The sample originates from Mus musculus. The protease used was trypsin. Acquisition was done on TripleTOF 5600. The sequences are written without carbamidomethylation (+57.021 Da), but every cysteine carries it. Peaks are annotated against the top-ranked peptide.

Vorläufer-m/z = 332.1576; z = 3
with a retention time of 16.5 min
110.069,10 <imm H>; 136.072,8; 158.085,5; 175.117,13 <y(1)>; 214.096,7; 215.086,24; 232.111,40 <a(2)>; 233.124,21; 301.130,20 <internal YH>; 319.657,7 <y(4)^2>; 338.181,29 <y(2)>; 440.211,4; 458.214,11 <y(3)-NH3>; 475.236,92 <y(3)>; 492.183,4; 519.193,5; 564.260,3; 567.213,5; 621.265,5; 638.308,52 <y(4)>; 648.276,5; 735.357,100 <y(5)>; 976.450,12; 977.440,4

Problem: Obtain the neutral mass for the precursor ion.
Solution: In daltons, 993.451, from (m/z − 1.00728) × 3.

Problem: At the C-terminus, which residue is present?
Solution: Arginine, symbol R.

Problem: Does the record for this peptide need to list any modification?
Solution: No, none.

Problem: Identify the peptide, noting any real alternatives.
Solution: CVPYHYR 0.99

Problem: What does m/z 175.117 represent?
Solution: The ion y(1) accounts for m/z 175.117: the last residue (R), charge 1+.

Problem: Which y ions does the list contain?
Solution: y1, y2, y3, y4 and y5.